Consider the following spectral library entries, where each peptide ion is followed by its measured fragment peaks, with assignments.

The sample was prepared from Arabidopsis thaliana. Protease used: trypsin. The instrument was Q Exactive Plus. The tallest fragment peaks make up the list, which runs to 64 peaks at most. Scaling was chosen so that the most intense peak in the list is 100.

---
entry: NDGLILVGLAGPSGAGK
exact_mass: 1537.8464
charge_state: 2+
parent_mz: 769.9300
msms:
  101.070: 18
  102.055: 16
  110.070: 20
  120.080: 100
  129.064: 10
  129.102: 94  # y1-H2O
  130.086: 20  # y1-NH3
  136.075: 65
  143.117: 11
  147.111: 34  # y1
  159.091: 14
  159.112: 10
  171.111: 13
  173.127: 15
  175.118: 34
  183.149: 31
  185.164: 16
  186.087: 10  # int(GAG)
  187.106: 12  # y2-NH3
  187.144: 16
  197.126: 19
  199.180: 21
  201.121: 24
  204.133: 15  # y2
  211.142: 18
  213.159: 9
  215.139: 30
  216.097: 9  # int(SGA)
  225.120: 15
  226.116: 16  # int(AGP)
  227.172: 10
  228.167: 13
  229.117: 21
  230.075: 23  # b2
  244.164: 15
  249.156: 14
  254.147: 12
  287.099: 33  # b3
  298.140: 10
  300.153: 9
  353.214: 17
  372.187: 12  # a4
  400.183: 29  # b4
  413.213: 20
  421.183: 19
  516.268: 10  # y6
  573.298: 30  # y7
  644.334: 15  # y8
  646.291: 63
  717.335: 18
  722.295: 12
  738.857: 19
  777.329: 20
  804.366: 17
  814.445: 38  # y10
  913.512: 24  # y11
  934.502: 21
  951.419: 10
  1008.448: 25
  1026.587: 20  # y12
  1084.519: 20
  1123.568: 16
  1139.692: 12  # y13
  1183.598: 15
Chance of being right: 99%

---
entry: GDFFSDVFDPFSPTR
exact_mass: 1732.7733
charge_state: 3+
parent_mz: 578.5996
msms:
  102.056: 1
  103.054: 4
  110.072: 1
  120.080: 100  # immonium F
  127.050: 4
  129.102: 5
  133.042: 1
  136.075: 2
  143.117: 1
  147.112: 2
  157.097: 1
  159.091: 1
  171.113: 2
  173.056: 2  # b2
  175.119: 6  # y1
  183.111: 1
  187.108: 6  # int(DV-CO)
  197.129: 1
  200.138: 8
  201.122: 4
  203.065: 2  # int(SD)
  207.113: 1
  215.100: 1  # int(DV)
  217.132: 9
  219.149: 2  # int(VF-CO)
  229.118: 1
  235.105: 4
  245.125: 4
  247.144: 1  # int(VF)
  261.158: 2
  263.102: 6  # int(DF)
  267.148: 4  # int(FF-CO)
  272.124: 1
  274.119: 2
  289.094: 1
  295.141: 1  # int(FF)
  302.136: 5  # int(SDV)
  318.181: 1
  320.123: 9  # b3
  350.131: 4  # int(FSD)
  352.687: 4  # y6²⁺
  356.187: 1  # y3-NH3
  362.173: 1  # int(DVF)
  373.219: 9  # y3
  398.240: 2
  421.192: 2
  427.594: 1
  439.198: 1
  449.196: 2
  460.251: 25  # y4
  607.316: 13  # y5
  613.294: 1
  687.347: 1  # y6-NH3
  704.376: 38  # y6
  705.369: 11
  706.383: 2
  750.305: 1  # b7-H2O
  777.415: 1
  819.404: 5  # y7
  820.384: 2
  966.463: 5  # y8
  992.128: 1
Chance of being right: 99%

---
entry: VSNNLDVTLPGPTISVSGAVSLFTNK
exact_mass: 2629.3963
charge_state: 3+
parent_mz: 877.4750
msms:
  120.081: 46  # immonium F
  129.102: 33  # y1-H2O
  130.065: 10
  130.086: 12  # y1-NH3
  136.075: 32
  147.112: 24  # y1
  155.080: 13  # int(PG)
  159.091: 19
  159.112: 13  # a2
  171.111: 11  # int(AV)
  175.119: 16
  187.108: 13  # b2
  197.127: 10
  201.122: 12  # int(VT)
  216.097: 14  # int(TN)
  261.153: 20  # y2
  335.172: 47
  336.170: 12
  353.180: 23  # int(PGPT)
  362.200: 33  # y3
  387.161: 13
  405.174: 9
  415.189: 10  # b4
  429.209: 12  # int(SNNL)
  438.265: 11
  448.250: 29
  466.271: 22
  500.251: 13
  509.264: 33  # y4
  511.255: 9  # b5-NH3
  528.283: 19  # b5
  535.282: 26
  544.240: 11
  553.299: 16  # y11-NH3²⁺
  622.354: 12  # y5
  634.351: 12
  643.296: 25  # b6
  709.390: 49  # y6
  725.348: 14  # b7-NH3
  739.402: 16
  742.372: 20  # b7
  779.372: 11
  785.413: 9
  808.472: 24  # y7
  822.394: 10
  825.401: 17  # b8-H2O
  837.959: 26  # y17²⁺
  838.444: 31
  839.435: 14
  840.425: 10
  843.414: 12  # b8
  850.428: 10
  879.492: 17  # y8
  921.471: 12
  936.515: 57  # y9
  938.497: 36  # b9-H2O
  939.482: 35  # b9-NH3
  942.494: 12
  956.512: 32  # b9
  1023.537: 100  # y10
  1025.556: 16
  1122.609: 17  # y11
  1123.599: 12
  1209.630: 46  # y12
Chance of being right: 99%

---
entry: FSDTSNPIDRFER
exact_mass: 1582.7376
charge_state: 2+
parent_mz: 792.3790
msms:
  101.071: 8
  102.055: 7  # immonium E
  110.071: 8
  112.086: 10  # immonium R-NH3
  120.080: 48  # immonium F
  129.102: 65
  130.086: 10
  136.076: 32
  143.118: 4
  147.112: 29
  157.097: 8
  159.092: 8
  173.127: 4
  175.086: 7
  175.118: 100  # y1
  183.150: 12
  185.090: 8
  197.127: 7
  201.122: 10
  205.095: 8
  207.113: 9  # a2
  215.137: 6
  217.081: 8  # int(DT)
  226.118: 8
  228.131: 8
  235.105: 9  # b2
  244.164: 9
  258.142: 7
  276.155: 8
  288.202: 14
  303.211: 7
  304.166: 38  # y2
  326.168: 8  # int(PID)
  332.121: 7  # b3-H2O
  350.132: 9  # b3
  389.238: 17
  403.235: 18
  433.211: 6
  440.214: 7  # int(NPID)
  451.173: 8
  451.228: 17  # y3
  488.308: 10
  590.307: 10  # y4-NH3
  607.338: 62  # y4
  608.330: 19
  617.818: 83  # y10²⁺
  634.247: 11  # b6-H2O
  675.322: 9  # y11²⁺
  705.336: 9  # y5-NH3
  771.375: 17
  775.365: 11
  783.381: 26  # precursor-H2O²⁺
  783.876: 28  # precursor-NH3²⁺
  784.350: 16
  825.335: 7
  915.472: 34  # y7-NH3
  916.459: 15
  952.483: 6
  977.417: 12  # b9
  1029.497: 8  # y8-NH3
  1116.527: 11  # y9-NH3
  1239.547: 7
  1409.634: 15  # b12
  1427.620: 7
Chance of being right: 99%